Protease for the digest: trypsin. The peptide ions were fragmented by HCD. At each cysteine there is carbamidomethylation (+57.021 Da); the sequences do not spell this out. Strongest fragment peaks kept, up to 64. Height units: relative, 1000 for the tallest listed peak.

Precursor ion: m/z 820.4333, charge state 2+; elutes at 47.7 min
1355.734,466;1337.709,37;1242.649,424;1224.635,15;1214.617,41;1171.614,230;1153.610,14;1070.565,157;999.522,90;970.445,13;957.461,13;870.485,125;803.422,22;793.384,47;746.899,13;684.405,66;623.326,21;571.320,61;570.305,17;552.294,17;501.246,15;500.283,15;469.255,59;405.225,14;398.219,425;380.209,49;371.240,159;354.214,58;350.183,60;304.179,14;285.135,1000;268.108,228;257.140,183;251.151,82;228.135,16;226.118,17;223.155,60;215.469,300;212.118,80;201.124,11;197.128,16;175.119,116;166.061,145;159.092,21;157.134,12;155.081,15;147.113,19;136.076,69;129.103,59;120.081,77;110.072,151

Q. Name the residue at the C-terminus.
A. R, that is, arginine.

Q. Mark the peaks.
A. {"175.12": "y1", "371.24": "y3", "500.28": "y4", "571.32": "y5", "684.41": "y6", "870.49": "y7", "999.52": "y8", "1070.57": "y9", "1171.61": "y10", "1242.65": "y11", "1355.73": "y12", "746.90": "y13^2+", "285.14": "b2", "398.22": "b3", "469.26": "b4", "570.31": "b5", "354.21": "y3-NH3", "1153.61": "y10-H2O", "1224.64": "y11-H2O", "380.21": "b3-H2O", "552.29": "b5-H2O", "623.33": "b6-H2O", "257.14": "a2", "197.13": "int PV", "223.16": "int HL-CO", "251.15": "int HL", "110.07": "Imm-H", "120.08": "Imm-F", "159.09": "Imm-W"}

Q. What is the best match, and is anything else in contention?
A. FHLATAEWIAEPVR (high)

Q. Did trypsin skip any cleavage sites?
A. No, none.